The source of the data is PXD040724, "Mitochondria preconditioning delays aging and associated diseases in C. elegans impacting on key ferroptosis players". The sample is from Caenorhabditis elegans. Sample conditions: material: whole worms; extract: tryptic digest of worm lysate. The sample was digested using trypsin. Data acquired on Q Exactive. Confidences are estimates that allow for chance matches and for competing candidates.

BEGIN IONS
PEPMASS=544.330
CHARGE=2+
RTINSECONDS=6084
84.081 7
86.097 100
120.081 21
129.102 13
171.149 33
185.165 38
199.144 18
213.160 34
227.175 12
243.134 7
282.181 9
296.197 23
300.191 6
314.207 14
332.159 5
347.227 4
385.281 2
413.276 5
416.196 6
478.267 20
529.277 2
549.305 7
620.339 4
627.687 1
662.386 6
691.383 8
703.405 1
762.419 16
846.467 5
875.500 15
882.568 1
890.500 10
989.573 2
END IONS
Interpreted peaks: 84.081 = K-NH3 immonium, 86.097 = L/I immonium, 129.102 = y1-H2O+, 185.165 = a2+, 213.160 = b2+, 227.175 = internal-LI, 296.197 = internal-ILS-H2O, 314.207 = internal-ILS, 347.227 = y3+, 416.196 = internal-IAAC[Carbamidomethyl], 620.339 = y5+, 691.383 = y6+, 762.419 = y7+, 875.500 = y8+
Call: VLIAAC[Carbamidomethyl]ILSK (0.99)
Modifications: carbamidomethylation on C6
Formula: C49H90N12O13S
Explained intensity: 64%
From protein: Probable coatomer subunit delta (copd-1, Q09236)
Protein positions: 2-11
Organism: Caenorhabditis elegans
Measured neutral mass: 1086.645 Da
Order not fixed by the main ion series: V1-L2, C6-I7, L8-K10